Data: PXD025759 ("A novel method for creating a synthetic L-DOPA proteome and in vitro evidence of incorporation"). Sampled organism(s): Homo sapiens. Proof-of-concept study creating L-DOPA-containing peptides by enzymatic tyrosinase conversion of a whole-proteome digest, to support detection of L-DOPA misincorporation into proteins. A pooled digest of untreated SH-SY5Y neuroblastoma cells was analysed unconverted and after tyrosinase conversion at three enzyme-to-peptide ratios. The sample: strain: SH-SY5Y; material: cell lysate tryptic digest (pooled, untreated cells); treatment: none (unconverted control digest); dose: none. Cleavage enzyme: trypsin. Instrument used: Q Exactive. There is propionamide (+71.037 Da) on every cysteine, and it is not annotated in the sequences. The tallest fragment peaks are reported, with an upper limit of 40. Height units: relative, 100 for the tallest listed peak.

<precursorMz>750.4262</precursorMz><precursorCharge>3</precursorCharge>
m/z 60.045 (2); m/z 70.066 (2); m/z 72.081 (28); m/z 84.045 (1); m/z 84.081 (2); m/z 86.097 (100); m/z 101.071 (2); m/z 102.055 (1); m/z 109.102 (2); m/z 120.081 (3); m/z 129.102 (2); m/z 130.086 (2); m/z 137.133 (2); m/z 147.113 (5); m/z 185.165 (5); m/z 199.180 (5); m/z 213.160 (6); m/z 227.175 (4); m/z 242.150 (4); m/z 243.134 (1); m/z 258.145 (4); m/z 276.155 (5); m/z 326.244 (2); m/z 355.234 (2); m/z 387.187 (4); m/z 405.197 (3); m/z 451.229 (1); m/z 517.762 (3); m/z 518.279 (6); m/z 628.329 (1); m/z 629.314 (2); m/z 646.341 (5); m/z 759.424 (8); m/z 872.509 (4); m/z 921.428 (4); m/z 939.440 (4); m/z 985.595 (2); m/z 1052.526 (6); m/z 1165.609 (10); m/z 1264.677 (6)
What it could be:
1) VPQPDSLDSLIVLILQIEEK [very strong]
Calculated mass: 2248.2566 Da; Bond coverage: 11 of 19; Protein match: Retrotransposon-like protein 1 (RTL1, A6NKG5); Organism: Homo sapiens; Neutral mass: 2248.257 Da; Order not fixed by the main ion series: V1-S9
Explained peaks: 60.045: immonium S; 70.066: immonium P; 72.081: immonium V; 84.045: immonium E-H2O; 84.081: immonium K-NH3; 86.097: immonium L/I; 101.071: immonium Q; 102.055: immonium E; 129.102: y_1-H2O; 130.086: y_1-NH3; 147.113: y_1; 185.165: internal-IV-CO; 199.180: internal-LI-CO; 213.160: internal-IV; 227.175: internal-LI; 242.150: internal-LQ; 243.134: internal-IE; 258.145: y_2-H2O; 276.155: y_2; 326.244: internal-LIV; 355.234: internal-ILQ; 387.187: y_3-H2O; 405.197: y_3; 518.279: y_4; 628.329: y_5-H2O; 629.314: y_5-NH3; 646.341: y_5; 759.424: y_6; 872.509: y_7; 921.428: b_9-H2O; 939.440: b_9; 985.595: y_8; 1052.526: b_10; 1165.609: b_11; 1264.677: b_12